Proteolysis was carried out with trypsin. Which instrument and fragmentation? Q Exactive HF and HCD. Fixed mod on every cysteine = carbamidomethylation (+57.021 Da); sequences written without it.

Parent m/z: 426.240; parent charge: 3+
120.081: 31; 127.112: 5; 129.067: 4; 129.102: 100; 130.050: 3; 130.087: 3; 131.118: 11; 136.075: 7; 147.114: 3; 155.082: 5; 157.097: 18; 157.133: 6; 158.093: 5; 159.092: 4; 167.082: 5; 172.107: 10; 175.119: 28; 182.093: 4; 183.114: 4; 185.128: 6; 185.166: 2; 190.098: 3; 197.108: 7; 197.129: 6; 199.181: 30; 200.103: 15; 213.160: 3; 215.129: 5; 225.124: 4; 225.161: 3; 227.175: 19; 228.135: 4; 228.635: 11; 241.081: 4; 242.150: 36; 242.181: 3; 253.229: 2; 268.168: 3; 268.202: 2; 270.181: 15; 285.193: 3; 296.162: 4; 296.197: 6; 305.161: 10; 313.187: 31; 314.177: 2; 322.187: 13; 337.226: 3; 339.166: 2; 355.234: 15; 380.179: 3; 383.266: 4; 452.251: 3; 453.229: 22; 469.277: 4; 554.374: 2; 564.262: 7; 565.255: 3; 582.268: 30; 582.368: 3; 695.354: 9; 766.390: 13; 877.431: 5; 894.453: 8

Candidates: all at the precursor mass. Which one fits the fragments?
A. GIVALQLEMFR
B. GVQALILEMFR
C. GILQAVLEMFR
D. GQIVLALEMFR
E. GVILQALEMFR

E - GVILQALEMFR.

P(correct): 99%
Fragment ions: y(1) at 175.119, y(2) at 322.187, y(3) at 453.229, y(4) at 582.268, y(5) at 695.354, y(6) at 766.390, y(7) at 894.453, b(2) at 157.097, b(3) at 270.181, b(4) at 383.266, b(6) at 582.368, y(1)-17 at 158.093, y(2)-17 at 305.161, y(4)-18 at 564.262, y(7)-17 at 877.431, a(2) at 129.102, internal-AL-28 at 157.133, internal-QA-28 at 172.107, internal-AL at 185.128, internal-VI-28 at 185.166, internal-IL-28 at 199.181, internal-QA at 200.103, internal-VI at 213.160, internal-IL at 227.175, internal-LQ at 242.150, internal-LQA at 313.187, internal-ILQ at 355.234, imm F at 120.081